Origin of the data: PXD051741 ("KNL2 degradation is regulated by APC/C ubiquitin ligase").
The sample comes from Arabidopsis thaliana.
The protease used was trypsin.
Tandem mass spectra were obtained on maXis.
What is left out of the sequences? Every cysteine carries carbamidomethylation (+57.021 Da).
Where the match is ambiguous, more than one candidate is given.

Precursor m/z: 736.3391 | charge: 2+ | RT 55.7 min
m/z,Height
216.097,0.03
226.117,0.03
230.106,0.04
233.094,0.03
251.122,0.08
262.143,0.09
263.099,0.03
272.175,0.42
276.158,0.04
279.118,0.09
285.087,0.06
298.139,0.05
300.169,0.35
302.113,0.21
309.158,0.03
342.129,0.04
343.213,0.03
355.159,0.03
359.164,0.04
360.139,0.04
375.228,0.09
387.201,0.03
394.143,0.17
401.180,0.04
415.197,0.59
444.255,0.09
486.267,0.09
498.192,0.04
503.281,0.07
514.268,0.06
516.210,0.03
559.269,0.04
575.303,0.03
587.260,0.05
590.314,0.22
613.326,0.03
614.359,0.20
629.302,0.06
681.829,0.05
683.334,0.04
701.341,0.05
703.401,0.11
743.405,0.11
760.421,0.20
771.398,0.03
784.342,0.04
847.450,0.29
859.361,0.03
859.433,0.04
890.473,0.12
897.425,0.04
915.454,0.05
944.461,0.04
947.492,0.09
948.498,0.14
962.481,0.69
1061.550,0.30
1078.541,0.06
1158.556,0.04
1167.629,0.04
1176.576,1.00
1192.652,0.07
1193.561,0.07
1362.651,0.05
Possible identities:
1) MFDMGFEPQITR, 90%
PTMs: none
Elemental formula: C65H98N16O19S2
Theoretical neutral mass: 1470.6636 Da
Share of listed intensity explained: 13%
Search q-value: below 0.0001
Ions assigned: {"614.359": "y5", "394.143": "b3", "890.473": "y7", "743.405": "y6", "279.118": "b2", "947.492": "y8", "251.122": "a2", "1193.561": "y10", "1078.541": "y9"}